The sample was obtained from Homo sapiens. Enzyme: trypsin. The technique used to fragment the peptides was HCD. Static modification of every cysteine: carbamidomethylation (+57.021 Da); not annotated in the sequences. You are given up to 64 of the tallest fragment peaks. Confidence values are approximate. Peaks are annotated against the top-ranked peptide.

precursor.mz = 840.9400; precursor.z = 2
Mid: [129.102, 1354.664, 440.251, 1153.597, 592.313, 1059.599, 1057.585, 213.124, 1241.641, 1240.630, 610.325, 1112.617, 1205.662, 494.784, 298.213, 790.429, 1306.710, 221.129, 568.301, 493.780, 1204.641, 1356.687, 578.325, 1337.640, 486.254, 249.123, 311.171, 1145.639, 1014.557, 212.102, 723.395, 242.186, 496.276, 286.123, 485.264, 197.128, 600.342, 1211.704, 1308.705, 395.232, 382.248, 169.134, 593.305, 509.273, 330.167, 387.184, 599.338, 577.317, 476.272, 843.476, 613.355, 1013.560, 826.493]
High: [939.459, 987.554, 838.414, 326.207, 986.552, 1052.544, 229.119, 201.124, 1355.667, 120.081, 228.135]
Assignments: 120.081 = immonium F | 129.102 = y1-H2O | 395.232 = y3 | 496.276 = y4 | 568.301 = y10-H2O^2 | 838.414 = y7 | 843.476 = b8 | 939.459 = y8 | 1052.544 = y9 | 1153.597 = y10 | 1240.630 = y11 | 1241.641 = y11 isotope | 1337.640 = y12-H2O | 1355.667 = y12
First choice: VIIN[Deamidated]STITPNMTFTK
Certainty: 85%
Next best: VIINSTITPNMTFTK via the M+1 peak (prob. 5%)
The extra dalton could be deamidation or an isotope peak.
PTMs: deamidation on N4; Elemental formula: C75H125N17O24S; Precursor error: -8.9 ppm; Protein: Homer protein homolog 2 (HOMER2, Q9NSB8); Location: 55-69; Species: Homo sapiens; Measured neutral mass: 1679.865 Da